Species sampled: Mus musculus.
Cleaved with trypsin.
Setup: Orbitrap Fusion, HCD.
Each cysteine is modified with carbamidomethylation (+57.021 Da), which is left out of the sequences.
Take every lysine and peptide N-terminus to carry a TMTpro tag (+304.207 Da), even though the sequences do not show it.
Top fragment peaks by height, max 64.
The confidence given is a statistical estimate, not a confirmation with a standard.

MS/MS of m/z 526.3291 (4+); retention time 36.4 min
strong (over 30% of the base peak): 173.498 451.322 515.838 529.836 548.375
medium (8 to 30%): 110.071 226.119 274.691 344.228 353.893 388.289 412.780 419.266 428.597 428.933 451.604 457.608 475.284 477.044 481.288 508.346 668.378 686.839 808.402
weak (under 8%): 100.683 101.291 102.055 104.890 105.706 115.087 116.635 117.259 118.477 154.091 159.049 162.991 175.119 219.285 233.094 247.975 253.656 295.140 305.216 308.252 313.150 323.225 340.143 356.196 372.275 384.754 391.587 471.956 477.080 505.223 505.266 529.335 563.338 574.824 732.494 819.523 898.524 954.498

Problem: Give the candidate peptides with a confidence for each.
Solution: KSPHPQSALPK
Reliability: 98%
Could also be: none close

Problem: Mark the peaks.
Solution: 529.836 [b4²⁺], 548.375 [y2], 451.322 [y1], 274.691 [y2²⁺], 412.780 [b2²⁺], 457.608 [b7³⁺], 481.288 [b8³⁺], 110.071 [H immonium], 428.933 [b6³⁺ isotope], 428.597 [b6³⁺], 819.523 [y5], 305.216 [intact tag], 732.494 [y4], 313.150 [int(PQS)], 295.140 [int(PQS-H2O)]